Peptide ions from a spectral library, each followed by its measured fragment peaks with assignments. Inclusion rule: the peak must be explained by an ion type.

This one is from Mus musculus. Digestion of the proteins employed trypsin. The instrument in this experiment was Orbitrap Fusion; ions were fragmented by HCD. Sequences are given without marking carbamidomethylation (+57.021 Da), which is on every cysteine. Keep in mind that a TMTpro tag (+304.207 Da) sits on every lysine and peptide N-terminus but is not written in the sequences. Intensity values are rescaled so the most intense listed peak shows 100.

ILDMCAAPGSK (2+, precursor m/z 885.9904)
169.097	7	int(AP)
305.216	21	tag ion
390.305	18	a1
418.300	40	b1
451.322	34	y1
531.384	12	b2
595.375	6	y3
646.412	43	b3
692.429	100	y4
763.467	22	y5
777.450	17	b4
834.502	9	y6
909.488	6	a5
937.482	25	b5
994.537	6	y7
1008.519	42	b6
1051.563	8	a7
1079.558	57	b7
1125.576	6	y8
1353.688	9	y10
Probability correct: 99%

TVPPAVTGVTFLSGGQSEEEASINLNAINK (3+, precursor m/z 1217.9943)
120.081	6	imm F
201.124	6	int(VT)
217.083	5	int(SE)
228.135	9	int(IN)
305.215	13	tag ion
365.219	10	int(VPPA)
406.264	33	b1
413.214	7	int(NLNA)
451.322	35	y1
466.269	7	int(PPAVT)
477.339	12	a2
487.323	13	b2-H2O
505.333	100	b2
523.289	5	int(PPAVTG)
548.336	5	y2-NH3
565.365	68	y2
678.450	25	y3
749.487	26	y4
770.475	39	b5
846.504	7	y5-NH3
863.529	35	y5
869.545	45	b6
970.591	16	b7
976.612	11	y6
1027.618	15	b8
1090.658	43	y7
1126.684	23	b9
1203.744	10	y8
1209.726	6	b10-H2O
1227.738	8	b10
1290.774	14	y9
1374.792	7	b11
1487.884	8	b12
1574.916	5	b13
Probability correct: 99%

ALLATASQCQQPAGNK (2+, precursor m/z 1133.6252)
101.071	4	imm Q
305.216	24	tag ion
348.258	14	a1
376.255	53	b1
451.324	25	y1
489.339	45	b2
565.370	12	y2
602.424	48	b3
622.389	23	y3
673.462	34	b4
774.509	15	b5
790.480	100	y5
827.534	12	b6-H2O
845.549	10	b6
901.517	12	y6-NH3
932.579	13	b7
1476.790	14	b11
Probability correct: 99%

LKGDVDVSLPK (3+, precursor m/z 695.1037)
274.690	4	y2++
305.215	17	tag ion
390.306	4	a1
418.299	10	b1
425.805	6	b2++
451.321	21	y1
511.830	28	b4++
548.374	100	y2
618.877	53	b6++
661.460	11	y3
668.412	17	b7++
702.922	23	b8-H2O++
711.927	32	b8++
748.490	11	y4
759.466	8	b9-H2O++
768.468	9	b9++
847.558	7	y5
1061.654	7	y7
1233.704	6	y9
1236.739	7	b6
1335.809	4	b7
1517.922	6	b9-H2O
Probability correct: 99%